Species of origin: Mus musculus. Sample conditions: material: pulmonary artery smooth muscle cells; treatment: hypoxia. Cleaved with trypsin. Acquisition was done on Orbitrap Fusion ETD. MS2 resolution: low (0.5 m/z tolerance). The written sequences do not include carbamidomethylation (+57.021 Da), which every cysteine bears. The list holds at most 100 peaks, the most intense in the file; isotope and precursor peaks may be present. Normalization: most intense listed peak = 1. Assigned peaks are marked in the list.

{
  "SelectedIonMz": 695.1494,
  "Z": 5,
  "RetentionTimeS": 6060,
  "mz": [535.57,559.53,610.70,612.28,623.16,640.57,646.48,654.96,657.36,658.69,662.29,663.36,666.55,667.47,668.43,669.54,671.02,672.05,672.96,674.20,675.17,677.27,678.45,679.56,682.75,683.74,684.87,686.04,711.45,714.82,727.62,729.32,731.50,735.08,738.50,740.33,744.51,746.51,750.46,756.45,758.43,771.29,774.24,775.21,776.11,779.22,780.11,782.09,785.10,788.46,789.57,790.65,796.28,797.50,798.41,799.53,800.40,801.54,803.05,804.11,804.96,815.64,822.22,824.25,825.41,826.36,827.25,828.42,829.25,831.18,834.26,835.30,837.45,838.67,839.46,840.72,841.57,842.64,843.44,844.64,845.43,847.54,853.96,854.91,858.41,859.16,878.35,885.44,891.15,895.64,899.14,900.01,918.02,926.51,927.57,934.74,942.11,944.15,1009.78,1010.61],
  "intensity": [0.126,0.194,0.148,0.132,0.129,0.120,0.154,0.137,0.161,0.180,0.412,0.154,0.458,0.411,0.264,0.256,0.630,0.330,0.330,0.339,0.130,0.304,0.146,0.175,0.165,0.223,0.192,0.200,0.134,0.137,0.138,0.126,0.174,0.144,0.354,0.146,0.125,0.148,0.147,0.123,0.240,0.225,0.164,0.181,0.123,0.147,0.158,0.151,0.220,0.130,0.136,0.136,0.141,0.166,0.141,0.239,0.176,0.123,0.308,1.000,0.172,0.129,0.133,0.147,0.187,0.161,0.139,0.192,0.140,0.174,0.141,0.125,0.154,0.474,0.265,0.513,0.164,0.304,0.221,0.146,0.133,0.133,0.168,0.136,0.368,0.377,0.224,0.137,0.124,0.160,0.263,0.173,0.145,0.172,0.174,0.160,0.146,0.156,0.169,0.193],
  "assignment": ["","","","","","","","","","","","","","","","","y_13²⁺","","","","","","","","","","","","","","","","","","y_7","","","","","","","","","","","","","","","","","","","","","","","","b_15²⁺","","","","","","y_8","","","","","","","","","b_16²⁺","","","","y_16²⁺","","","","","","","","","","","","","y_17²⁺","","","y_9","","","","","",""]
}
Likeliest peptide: DVESDSAKQFLLAAEAIDDIPFGITSNSGVFSK - 90%
Modified residues: none; Elemental formula: C154H239N37O54; Calculated monoisotopic mass: 3470.7093 Da; Share of listed intensity explained: 13%; Bond coverage: 7 of 32; Source protein: Protein disulfide-isomerase (P4hb, P09103); Position in protein: 165-197; Residues whose order the peaks leave open: D1-E15, D18-I20, P21-I24, N27-K33